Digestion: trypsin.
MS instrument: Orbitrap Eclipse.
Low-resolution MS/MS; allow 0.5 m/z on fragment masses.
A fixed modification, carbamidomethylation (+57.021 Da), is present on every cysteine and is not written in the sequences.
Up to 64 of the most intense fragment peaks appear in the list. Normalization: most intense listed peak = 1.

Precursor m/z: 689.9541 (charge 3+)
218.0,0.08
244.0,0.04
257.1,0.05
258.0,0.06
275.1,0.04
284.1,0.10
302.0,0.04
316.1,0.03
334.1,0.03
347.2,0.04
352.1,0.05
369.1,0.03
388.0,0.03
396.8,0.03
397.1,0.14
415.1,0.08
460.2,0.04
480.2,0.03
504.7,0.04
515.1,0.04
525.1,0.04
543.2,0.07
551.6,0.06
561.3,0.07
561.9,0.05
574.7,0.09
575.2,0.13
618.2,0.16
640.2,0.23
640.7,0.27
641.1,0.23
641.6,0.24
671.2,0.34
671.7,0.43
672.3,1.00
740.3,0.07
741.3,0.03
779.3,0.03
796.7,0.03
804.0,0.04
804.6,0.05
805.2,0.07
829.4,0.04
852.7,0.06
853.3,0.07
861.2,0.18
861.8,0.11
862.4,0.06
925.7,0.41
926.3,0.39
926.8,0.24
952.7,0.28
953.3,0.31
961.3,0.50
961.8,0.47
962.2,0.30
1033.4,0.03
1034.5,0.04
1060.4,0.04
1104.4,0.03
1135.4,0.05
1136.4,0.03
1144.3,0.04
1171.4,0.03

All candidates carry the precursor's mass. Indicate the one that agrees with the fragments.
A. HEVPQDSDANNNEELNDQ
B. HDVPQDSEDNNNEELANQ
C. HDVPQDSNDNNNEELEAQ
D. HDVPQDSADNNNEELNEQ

Answer: C, HDVPQDSNDNNNEELEAQ. Number of matched b and y ions: 4 for A, 4 for B, 13 for C and 3 for D.

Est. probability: 99%
Peak identities:
y2+	218.0
b3-H2O+	334.1
y3+	347.2
b3+	352.1
y4+	460.2
b9++	504.7
b10++	561.9
b13++	740.3
b7+	779.3
b15++	861.2
b16++	925.7
b17-H2O++ or b17-NH3++	952.7
b17++	961.3
y9+	1060.4
b10-H2O+	1104.4